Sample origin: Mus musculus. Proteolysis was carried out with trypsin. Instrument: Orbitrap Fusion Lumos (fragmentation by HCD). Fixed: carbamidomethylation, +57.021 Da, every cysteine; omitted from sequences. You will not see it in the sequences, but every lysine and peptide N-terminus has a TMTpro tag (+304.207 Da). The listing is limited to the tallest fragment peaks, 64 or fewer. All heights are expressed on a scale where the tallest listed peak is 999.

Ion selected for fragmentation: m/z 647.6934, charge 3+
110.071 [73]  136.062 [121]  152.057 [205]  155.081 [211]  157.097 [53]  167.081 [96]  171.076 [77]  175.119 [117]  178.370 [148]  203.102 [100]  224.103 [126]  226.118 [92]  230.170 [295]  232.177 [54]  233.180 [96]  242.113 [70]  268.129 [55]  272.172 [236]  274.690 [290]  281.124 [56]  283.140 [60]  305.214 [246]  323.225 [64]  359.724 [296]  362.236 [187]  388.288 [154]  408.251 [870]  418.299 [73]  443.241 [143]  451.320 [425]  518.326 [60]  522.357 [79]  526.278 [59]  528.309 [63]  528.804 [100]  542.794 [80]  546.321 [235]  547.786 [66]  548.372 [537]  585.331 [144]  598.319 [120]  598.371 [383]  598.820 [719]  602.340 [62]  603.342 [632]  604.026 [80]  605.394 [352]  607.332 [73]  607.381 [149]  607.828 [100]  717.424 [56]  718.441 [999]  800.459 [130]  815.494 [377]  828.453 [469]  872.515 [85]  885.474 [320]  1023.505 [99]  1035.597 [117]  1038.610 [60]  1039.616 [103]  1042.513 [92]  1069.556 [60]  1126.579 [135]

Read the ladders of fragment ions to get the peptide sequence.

For the precursor at m/z 647.6934 in charge state 3+, the neutral mass is 1940.058 Da.

y series, C-terminal end first, starting from the mass of water plus a proton (19.018):
y1 451.320: +432.302 = K(+304.21)
y2 548.372: +97.052 = P
y3 605.394: +57.022 = G
y4 718.441: +113.047 = P(+15.99)
y5 815.494: +97.053 = P
y6 872.515: +57.021 = G
Step from the last y ion to MH+: 1068.55 = an unresolved gap

b series, N-terminal end first, starting from the mass of a proton (1.007):
b1 362.236: +361.229 = G with the terminal +304.21
b3 546.321: +184.085 = possibly P + S (order not shown)
b4 603.342: +57.021 = G
b6 828.453: +225.111 = possibly P + Q (order not shown)
b7 885.474: +57.021 = G
b9 1069.556: +184.082 = possibly P + S (order not shown)
b10 1126.579: +57.023 = G

Together the steps give G(184.085 Da)G(225.111 Da)G(184.082 Da)GPP[Oxidation]GPK, with each open stretch written as its mass.

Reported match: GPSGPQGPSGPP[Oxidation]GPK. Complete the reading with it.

PS accounts for the 184.085 gap (calc. 184.085).
PQ accounts for the 225.111 gap (calc. 225.111).
PS accounts for the 184.082 gap (calc. 184.085).
The peptide's calculated mass is 1940.061 Da.

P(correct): 0.90
Labelled peaks: 718.441: y4, 408.251: y5++, 603.342: b4, 548.372: y2, 828.453: b6, 451.320: y1, 815.494: y5, 605.394: y3, 885.474: b7, 359.724: y4++, 274.690: y2++, 305.214: whole tag, 546.321: b3, 155.081: internal-GP, 362.236: b1, 585.331: b4-H2O, 1126.579: b10, 800.459: a6, 224.103: internal-PSG-H2O, 528.804: y8++, 226.118: internal-PQ, 872.515: y6, 171.076: internal-P[Oxidation]G, 242.113: internal-PSG, 528.309: b3-H2O, 518.326: a3, 1069.556: b9, 283.140: internal-GPQ, 268.129: internal-GPP[Oxidation]